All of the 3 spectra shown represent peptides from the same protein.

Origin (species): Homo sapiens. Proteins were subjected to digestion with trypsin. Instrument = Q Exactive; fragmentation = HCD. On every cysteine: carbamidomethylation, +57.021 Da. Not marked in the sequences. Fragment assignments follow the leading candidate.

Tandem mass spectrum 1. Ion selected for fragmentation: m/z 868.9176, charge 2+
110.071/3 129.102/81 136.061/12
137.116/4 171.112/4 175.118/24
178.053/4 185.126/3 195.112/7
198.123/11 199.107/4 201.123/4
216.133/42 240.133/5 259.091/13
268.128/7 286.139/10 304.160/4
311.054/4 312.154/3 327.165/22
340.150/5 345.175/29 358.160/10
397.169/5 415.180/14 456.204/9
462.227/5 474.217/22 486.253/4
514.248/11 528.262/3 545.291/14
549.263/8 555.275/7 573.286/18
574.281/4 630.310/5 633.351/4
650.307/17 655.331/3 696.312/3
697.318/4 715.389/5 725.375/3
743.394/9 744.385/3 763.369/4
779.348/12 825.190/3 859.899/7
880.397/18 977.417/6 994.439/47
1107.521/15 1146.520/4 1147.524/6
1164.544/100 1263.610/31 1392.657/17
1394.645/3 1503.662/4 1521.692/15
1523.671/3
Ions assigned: 171.112 [internal GI], 175.118 [y1], 198.123 [b2-H2O], 199.107 [b2-NH3], 216.133 [b2], 259.091 [internal EE], 268.128 [internal EVG-H2O], 286.139 [internal EVG], 304.160 [y2], 327.165 [b3-H2O], 340.150 [internal EEV-H2O], 345.175 [b3], 358.160 [internal EEV], 415.180 [internal EEVG], 456.204 [b4-H2O], 462.227 [y4], 474.217 [b4], 486.253 [internal KEEV], 545.291 [a5], 549.263 [y5], 555.275 [b5-H2O], 573.286 [b5], 630.310 [b6], 650.307 [y6], 725.375 [b7-H2O], 743.394 [b7], 779.348 [y7], 880.397 [y8], 977.417 [y9-NH3], 994.439 [y9], 1107.521 [y10], 1147.524 [y11-NH3], 1164.544 [y11], 1263.610 [y12], 1392.657 [y13], 1521.692 [y14]
Shortlist:
1. SKEEVGINTETSSAER [99%]

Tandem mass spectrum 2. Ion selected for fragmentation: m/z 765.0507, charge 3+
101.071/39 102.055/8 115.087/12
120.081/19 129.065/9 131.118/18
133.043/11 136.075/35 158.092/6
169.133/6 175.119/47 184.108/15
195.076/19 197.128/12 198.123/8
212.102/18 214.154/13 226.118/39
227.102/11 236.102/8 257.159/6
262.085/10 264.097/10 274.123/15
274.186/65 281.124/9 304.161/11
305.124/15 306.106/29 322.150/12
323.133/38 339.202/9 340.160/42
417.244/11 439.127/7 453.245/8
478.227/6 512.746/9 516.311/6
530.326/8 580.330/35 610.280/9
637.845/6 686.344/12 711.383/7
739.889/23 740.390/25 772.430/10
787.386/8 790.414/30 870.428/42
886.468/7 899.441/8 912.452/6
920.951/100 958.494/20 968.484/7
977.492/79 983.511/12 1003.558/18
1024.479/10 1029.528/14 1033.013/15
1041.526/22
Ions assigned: 101.071 [imm(Q)], 102.055 [imm(E)], 120.081 [imm(F)], 133.043 [imm(C(cam))], 136.075 [imm(Y)], 158.092 [y1-NH3], 175.119 [y1], 184.108 [a2], 195.076 [b2-NH3], 198.123 [internal PQ-CO], 212.102 [b2], 226.118 [internal PQ], 257.159 [y2-NH3], 262.085 [internal TC], 274.186 [y2], 322.150 [b3-H2O], 323.133 [b3-NH3], 339.202 [internal PQI], 340.160 [b3], 453.245 [b4], 516.311 [y4], 580.330 [y9++], 637.845 [y10++], 711.383 [y11++], 739.889 [y12++], 740.390 [y12++ iso1], 790.414 [y13++], 870.428 [y14++], 920.951 [y15++], 968.484 [y16-H2O++], 977.492 [y16++], 1003.558 [y8], 1033.013 [y17-NH3++], 1041.526 [y17++]
Shortlist:
1. NPQITCTGFDRPNLYLEVR [99%]

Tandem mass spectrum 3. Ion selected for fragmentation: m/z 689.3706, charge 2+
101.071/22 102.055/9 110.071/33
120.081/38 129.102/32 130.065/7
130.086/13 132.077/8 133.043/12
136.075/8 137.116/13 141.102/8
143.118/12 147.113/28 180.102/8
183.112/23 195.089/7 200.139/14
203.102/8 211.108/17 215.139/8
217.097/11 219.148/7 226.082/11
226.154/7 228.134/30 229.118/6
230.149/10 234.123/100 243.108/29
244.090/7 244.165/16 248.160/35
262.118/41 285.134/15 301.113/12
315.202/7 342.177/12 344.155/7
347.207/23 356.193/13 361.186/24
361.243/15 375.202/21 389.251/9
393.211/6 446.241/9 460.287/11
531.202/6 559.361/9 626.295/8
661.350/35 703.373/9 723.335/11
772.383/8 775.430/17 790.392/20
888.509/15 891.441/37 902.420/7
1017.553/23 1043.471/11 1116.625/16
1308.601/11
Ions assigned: 102.055 [imm(E)], 120.081 [imm(F)], 129.102 [y1-H2O], 130.086 [y1-NH3], 147.113 [y1], 234.123 [a2], 262.118 [b2], 361.186 [b3], 389.251 [y3], 460.287 [y4], 775.430 [y7], 888.509 [y8], 1017.553 [y9], 1116.625 [y10]
Shortlist:
1. NFVELTDVANKK [99%]

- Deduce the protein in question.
  Bifunctional 3'-5' exonuclease/ATP-dependent helicase WRN (WRN, Q14191).

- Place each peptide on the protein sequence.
  NFVELTDVANKK (157-168), NPQITCTGFDRPNLYLEVR (722-740), SKEEVGINTETSSAER (1388-1403).

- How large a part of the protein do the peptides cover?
  A total of 47 of 1432 residues (3%).